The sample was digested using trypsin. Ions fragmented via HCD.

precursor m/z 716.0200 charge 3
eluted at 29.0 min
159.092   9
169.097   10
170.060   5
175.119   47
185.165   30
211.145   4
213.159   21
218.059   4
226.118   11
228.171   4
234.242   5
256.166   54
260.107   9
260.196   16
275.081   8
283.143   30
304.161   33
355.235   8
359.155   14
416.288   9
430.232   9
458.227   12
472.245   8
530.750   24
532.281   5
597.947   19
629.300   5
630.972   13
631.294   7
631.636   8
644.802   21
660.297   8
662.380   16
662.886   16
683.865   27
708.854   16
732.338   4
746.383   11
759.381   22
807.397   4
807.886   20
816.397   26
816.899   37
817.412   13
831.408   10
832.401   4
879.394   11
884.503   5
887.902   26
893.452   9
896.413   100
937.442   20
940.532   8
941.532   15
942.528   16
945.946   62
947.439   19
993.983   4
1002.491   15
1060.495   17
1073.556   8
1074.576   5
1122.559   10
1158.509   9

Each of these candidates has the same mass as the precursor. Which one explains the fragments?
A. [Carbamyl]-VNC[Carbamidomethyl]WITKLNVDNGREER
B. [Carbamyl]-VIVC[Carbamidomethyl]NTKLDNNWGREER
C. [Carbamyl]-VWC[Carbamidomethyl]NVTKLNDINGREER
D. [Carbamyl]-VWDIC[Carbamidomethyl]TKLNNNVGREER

Candidate B, [Carbamyl]-VIVC[Carbamidomethyl]NTKLDNNWGREER.

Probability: 99%
Labelled peaks: y_14++ at 896.413, y_15++ at 945.946, b_2+ at 256.166, y_1+ at 175.119, y_13++ iso1 at 816.899, y_2+ at 304.161, internal IV-CO at 185.165, y_13++ at 816.397, y_14-NH3++ at 887.902, y_8++ at 530.750, y_12++ at 759.381, internal IV at 213.159, y_10++ at 644.802, y_13-NH3++ at 807.886, y_15-NH3++ at 937.442, y_14+++ at 597.947, y_8+ at 1060.495, y_11++ at 708.854, y_16++ at 1002.491, y_15+++ at 630.972, imm(W) at 159.092, internal VC[Carbamidomethyl] at 260.107, internal C[Carbamidomethyl]N at 275.081, b_3+ at 355.235, b_5+ at 629.300, y_16-NH3++ at 993.983, y_6+ at 832.401, y_13-H2O++ at 807.397, a_2+ at 228.171